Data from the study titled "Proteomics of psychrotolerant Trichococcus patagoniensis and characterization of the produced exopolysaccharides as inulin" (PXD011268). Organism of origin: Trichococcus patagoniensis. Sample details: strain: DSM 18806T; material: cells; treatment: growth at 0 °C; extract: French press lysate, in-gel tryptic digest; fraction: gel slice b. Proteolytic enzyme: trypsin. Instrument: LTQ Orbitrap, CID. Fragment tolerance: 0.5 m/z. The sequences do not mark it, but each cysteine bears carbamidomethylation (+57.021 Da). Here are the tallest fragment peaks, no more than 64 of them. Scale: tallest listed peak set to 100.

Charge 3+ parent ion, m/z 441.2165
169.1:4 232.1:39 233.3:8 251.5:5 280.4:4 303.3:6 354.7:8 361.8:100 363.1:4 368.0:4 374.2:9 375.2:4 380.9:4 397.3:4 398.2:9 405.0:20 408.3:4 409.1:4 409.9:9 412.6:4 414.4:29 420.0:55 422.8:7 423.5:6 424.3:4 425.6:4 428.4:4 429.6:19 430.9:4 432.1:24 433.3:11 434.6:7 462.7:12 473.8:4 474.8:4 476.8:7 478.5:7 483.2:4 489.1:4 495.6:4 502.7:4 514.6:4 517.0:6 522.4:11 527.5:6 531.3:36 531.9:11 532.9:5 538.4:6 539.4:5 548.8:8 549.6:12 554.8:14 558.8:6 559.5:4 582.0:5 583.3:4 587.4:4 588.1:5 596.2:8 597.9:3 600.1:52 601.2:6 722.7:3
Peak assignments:
- 354.7: y9+++
- 361.8: y6++
- 374.2: y3
- 398.2: b3
- 462.7: y8++
- 522.4: y9-H2O++
- 531.3: y9++
- 600.1: b5
- 601.2: b5 13C
Possible sequences:
* M[+15.9949]LHSDYGKAQR [99%]
Mods: oxidation on M1; Formula: C55H88N18O18S; Calculated monoisotopic mass: 1320.6245 Da; Precursor error: +2.4 ppm; Matched intensity: 35%; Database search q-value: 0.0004; Measured neutral mass: 1320.628 Da; Order not fixed by the main ion series: M1-L2, S4-D5, Y6-K8, A9-R11